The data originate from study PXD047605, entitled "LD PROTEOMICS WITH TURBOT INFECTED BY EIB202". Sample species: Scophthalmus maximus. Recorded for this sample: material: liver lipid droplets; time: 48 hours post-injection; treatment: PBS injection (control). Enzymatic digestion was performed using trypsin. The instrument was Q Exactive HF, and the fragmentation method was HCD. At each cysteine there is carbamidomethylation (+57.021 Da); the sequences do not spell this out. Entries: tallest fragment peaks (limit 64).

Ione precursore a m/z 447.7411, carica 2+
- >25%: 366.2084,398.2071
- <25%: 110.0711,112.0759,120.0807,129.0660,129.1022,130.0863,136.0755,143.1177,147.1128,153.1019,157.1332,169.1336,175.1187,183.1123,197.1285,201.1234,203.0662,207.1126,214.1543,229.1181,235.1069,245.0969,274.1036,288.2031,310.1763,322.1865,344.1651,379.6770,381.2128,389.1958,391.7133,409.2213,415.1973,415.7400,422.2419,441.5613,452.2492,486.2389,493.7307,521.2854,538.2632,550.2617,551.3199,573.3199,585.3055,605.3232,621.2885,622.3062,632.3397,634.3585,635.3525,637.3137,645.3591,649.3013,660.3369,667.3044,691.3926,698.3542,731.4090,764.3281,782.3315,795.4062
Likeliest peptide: VPM(+15.99)VAAYK (prob. 99%)
Modified residues: oxidation on M3; Theoretical neutral mass: 893.4681 Da; Bonds covered: 7 of 7; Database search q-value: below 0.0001; Residues whose order the peaks leave open: none
Interpreted peaks: y(1)-H2O at 129.10, y(1)-NH3 at 130.09, immonium Y at 136.08, y(1) at 147.11, a(2) at 169.13, b(2) at 197.13, AY-CO internal at 207.11, AY internal at 235.11, PM(+15.99) internal at 245.10, y(2) at 310.18, b(3) at 344.17, y(7)-CH4SO++ at 366.21, y(3) at 381.21, y(7)++ at 398.21, precursor-CH4SO++ at 415.74, y(4) at 452.25, PM(+15.99)VAA internal at 486.24, y(5) at 551.32, b(6) at 585.31, y(6)-CH4SO at 634.36, PM(+15.99)VAAY internal at 649.30, y(6) at 698.35, y(7)-CH4SO at 731.41, y(7) at 795.41